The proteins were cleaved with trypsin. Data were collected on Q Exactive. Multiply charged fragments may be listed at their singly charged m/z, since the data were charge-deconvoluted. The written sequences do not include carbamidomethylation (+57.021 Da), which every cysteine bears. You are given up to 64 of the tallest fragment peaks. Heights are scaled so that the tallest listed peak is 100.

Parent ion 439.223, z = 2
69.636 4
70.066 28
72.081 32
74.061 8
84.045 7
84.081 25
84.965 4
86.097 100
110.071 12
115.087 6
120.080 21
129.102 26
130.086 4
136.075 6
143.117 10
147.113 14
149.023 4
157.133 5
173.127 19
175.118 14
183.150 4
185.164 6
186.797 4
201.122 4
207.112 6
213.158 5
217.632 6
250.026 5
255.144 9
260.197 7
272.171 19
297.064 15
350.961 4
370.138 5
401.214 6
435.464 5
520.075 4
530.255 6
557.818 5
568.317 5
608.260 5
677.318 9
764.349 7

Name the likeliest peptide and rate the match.
LSFEEPR, probability 99%

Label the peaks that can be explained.
70.066 (imm. P), 84.045 (imm. E-H2O), 86.097 (imm. L/I), 120.080 (imm. F), 173.127 (a2), 175.118 (y1), 201.122 (b2), 255.144 (y2-NH3), 272.171 (y2), 401.214 (y3), 530.255 (y4), 677.318 (y5), 764.349 (y6)